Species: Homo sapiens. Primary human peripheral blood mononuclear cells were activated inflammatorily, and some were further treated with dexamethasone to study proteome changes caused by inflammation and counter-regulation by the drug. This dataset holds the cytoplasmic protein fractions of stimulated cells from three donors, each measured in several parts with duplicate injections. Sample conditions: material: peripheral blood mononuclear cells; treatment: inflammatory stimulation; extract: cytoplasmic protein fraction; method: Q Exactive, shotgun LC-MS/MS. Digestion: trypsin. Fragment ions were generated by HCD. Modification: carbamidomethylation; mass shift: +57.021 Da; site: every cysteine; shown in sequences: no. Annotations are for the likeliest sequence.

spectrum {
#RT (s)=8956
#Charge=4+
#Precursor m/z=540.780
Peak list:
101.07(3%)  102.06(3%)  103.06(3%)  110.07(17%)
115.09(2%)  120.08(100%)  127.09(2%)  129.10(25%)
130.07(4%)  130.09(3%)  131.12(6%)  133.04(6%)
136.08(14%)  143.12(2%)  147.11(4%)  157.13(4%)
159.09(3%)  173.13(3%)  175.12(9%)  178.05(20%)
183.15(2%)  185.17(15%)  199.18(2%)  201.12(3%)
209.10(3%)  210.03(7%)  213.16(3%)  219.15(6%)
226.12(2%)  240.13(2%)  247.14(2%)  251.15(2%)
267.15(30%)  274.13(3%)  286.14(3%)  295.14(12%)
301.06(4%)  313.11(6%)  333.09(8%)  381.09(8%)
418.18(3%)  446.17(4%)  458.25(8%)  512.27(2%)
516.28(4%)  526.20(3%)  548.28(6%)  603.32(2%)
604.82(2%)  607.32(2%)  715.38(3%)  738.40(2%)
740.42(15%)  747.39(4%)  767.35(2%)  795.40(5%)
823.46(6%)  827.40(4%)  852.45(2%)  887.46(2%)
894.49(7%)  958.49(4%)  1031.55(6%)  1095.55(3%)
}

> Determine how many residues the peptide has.
Peptide length = 18 residues.

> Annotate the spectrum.
ion	m/z
Imm-F	120.08
a2	267.15
Imm-H	110.07
int VL-CO	185.17
y6	740.42
b2	295.14
y1	175.12
int CGD	333.09
y3	458.25
y8-CH4SO	894.49
int FV-CO	219.15
y7-CH4SO	823.46
Imm-C(cam)	133.04
y9²⁺	548.28
y9-CH4SO	1031.55
y14-CH4SO²⁺	795.40
y8	958.49
int LCGD	446.17
y13²⁺	747.39
y9-CH4SO²⁺	516.28
y14²⁺	827.40
Imm-W	159.09
int VL	213.16
int HA	209.10
int GDL	286.14
y9	1095.55
y10²⁺	604.82
int IH	251.15
int FV	247.14
y7	887.46

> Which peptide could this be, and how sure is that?
FFVLCGDLIHAM(ox)PGKPWR
How sure: 99%

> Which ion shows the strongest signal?
That peak, m/z 120.08, is Imm-F: the immonium ion of phenylalanine.